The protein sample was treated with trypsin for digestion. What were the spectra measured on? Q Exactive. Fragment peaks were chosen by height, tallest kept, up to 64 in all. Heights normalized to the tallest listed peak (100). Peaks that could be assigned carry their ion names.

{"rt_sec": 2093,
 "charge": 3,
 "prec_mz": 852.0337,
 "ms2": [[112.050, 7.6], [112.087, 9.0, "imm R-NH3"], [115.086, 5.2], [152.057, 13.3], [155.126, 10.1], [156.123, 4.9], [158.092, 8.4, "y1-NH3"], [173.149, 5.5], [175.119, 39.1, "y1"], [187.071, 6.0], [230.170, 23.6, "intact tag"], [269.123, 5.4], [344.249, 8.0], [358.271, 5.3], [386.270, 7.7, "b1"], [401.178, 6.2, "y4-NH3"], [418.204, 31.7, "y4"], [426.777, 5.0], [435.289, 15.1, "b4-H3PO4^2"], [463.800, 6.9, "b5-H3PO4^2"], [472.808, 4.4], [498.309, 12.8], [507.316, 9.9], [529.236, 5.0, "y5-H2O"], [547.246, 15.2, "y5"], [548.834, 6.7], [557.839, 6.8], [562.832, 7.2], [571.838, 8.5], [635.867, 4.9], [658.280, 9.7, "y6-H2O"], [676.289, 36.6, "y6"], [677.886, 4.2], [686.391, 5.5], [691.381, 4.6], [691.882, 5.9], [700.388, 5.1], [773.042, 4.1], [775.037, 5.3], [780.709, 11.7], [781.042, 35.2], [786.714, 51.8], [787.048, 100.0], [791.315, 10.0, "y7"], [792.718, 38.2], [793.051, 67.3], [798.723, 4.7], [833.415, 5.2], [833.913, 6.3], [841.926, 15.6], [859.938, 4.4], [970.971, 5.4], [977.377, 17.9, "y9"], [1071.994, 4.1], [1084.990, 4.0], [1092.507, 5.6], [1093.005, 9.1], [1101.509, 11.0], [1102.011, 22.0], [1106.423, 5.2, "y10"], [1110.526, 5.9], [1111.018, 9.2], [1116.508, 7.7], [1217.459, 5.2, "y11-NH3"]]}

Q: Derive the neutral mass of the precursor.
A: Result 2553.079 Da; calc: (m/z − 1.00728) × 3.

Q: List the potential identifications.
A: [TMT6plex]-RK[TMT6plex]GS[Phospho]GS[Phospho]EQEGEDEEGGER - 0.99